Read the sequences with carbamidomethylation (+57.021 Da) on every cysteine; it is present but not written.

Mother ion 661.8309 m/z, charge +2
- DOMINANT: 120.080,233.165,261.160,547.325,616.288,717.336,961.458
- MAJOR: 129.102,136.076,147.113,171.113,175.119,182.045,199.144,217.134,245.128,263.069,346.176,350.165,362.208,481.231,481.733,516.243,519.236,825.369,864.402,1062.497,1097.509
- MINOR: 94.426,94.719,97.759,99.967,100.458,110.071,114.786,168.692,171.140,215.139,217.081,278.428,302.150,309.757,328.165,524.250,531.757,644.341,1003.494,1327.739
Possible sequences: {"FITPFTPPSCR": "near certain, 99%"}
Mods: only the fixed ones | Elemental formula: C61H91N15O16S | Theoretical neutral mass: 1321.6489 Da | Mass error: -1.2 ppm | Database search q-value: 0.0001
Annotated peaks:
120.080	immonium F
175.119	y1
215.139	int IT
217.134	int PF-CO
233.165	a2
245.128	int PF
261.160	b2
328.165	int TPF-H2O
346.176	int TPF
350.165	y6-H2O^2
362.208	b3
481.231	y8^2
481.733	y8^2+i
519.236	y4
531.757	y9^2
616.288	y5
717.336	y6
864.402	y7
961.458	y8
1062.497	y9

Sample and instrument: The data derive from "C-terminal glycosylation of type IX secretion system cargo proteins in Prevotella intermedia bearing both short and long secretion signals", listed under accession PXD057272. Sample source (organism): Prevotella intermedia ATCC 25611 = DSM 20706. Recorded for this sample: strain: ATCC 25611; medium: brain-heart infusion and tryptic soy broth with hemin, vitamin K and cysteine; time: 24 h growth. Peptides were generated by digestion with trypsin. Acquisition instrument: Orbitrap Fusion Lumos.